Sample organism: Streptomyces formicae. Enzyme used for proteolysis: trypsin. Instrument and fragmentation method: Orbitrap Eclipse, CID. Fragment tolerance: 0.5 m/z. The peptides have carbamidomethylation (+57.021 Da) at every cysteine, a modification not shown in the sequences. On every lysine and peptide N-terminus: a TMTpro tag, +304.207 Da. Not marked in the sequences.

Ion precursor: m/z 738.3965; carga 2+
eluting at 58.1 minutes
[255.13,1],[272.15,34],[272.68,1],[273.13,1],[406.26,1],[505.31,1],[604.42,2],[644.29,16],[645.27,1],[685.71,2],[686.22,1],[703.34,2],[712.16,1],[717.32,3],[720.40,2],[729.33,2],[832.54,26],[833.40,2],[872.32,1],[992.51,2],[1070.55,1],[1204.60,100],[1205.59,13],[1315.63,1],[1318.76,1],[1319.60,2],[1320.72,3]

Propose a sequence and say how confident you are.
TVVLDCPDPR
Confidence: 0.99

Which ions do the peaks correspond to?
272.15	y2
406.26	b1
505.31	b2
604.42	b3
644.29	y5
645.27	y5 M+1
717.32	b4
729.33	parent-H2O²⁺
832.54	b5
833.40	b5 M+1
992.51	b6
1204.60	b8
1205.59	b8 M+1